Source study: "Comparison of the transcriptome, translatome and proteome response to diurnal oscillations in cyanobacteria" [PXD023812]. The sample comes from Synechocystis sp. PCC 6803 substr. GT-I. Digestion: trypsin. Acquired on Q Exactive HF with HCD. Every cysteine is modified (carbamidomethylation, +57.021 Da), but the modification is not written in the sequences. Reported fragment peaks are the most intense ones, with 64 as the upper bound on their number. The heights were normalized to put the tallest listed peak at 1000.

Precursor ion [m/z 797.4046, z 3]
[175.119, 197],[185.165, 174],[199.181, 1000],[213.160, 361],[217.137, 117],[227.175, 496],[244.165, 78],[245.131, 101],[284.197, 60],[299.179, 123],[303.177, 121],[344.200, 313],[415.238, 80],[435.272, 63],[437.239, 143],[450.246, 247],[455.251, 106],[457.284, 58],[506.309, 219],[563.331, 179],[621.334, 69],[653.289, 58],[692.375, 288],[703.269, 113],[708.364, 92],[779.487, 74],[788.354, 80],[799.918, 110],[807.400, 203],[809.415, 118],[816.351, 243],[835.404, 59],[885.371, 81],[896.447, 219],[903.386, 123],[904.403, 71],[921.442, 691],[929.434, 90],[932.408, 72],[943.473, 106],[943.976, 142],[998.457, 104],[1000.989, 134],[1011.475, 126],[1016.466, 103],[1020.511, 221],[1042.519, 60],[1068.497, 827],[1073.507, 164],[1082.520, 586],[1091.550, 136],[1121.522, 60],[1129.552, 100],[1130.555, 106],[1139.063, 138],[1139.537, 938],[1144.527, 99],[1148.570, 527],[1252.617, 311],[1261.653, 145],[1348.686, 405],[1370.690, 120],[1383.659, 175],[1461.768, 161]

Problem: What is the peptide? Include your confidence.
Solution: ILYDGTEHLSIGAVNDEIFQR, high

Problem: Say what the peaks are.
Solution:
- y1, 175.12
- a2, 199.18
- b2, 227.18
- y2, 303.18
- y3, 450.25
- y4, 563.33
- y5, 692.38
- y14++, 799.92
- y6, 807.40
- y7, 921.44
- b8, 929.43
- y17++, 943.47
- y17++ 13C, 943.98
- y18++, 1000.99
- y8, 1020.51
- b9, 1042.52
- y19-H2O++, 1073.51
- y19++, 1082.52
- y9, 1091.55
- b10, 1129.55
- y10-H2O, 1130.56
- y20++, 1139.06
- y10, 1148.57
- y11, 1261.65
- y12, 1348.69
- b13, 1370.69
- y13, 1461.77